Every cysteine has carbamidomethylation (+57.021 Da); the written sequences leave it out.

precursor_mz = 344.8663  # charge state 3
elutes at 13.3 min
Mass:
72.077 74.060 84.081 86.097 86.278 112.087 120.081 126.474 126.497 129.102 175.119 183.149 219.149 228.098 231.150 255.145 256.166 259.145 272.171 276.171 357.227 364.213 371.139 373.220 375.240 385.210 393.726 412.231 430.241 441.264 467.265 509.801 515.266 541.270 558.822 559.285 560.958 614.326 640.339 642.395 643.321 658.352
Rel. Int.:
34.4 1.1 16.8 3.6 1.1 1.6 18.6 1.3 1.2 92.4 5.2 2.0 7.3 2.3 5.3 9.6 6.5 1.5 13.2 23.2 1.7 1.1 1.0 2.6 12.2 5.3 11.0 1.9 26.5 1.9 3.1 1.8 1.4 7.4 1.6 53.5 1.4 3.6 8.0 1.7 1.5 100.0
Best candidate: VFKVEGTPR (99%)
Monoisotopic mass: 1031.5764 Da | Mass error: +0.7 ppm | Share of listed intensity explained: 66% | Cleavages seen: 8 of 8 | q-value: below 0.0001 | Protein's organism: Sordaria macrospora | Order not fixed by the main ion series: none
Ion assignments:
Imm-T 74.060
Imm-K-NH3 84.081
Imm-R-NH3 112.087
Imm-F 120.081
y1+ 175.119
a2+ 219.149
y2-NH3+ 255.145
y2+ 272.171
internal-FK 276.171
b3-H2O+ 357.227
y3+ 373.220
b3+ 375.240
y7-NH3++ 385.210
y7++ 393.726
y4-H2O+ 412.231
y4+ 430.241
y8++ 467.265
y5-H2O+ 541.270
y5+ 559.285
y6-H2O+ 640.339
y6+ 658.352

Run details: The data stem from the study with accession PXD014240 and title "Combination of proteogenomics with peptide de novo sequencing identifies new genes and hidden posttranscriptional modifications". Biological source: Sordaria macrospora. For digestion, trypsin was used.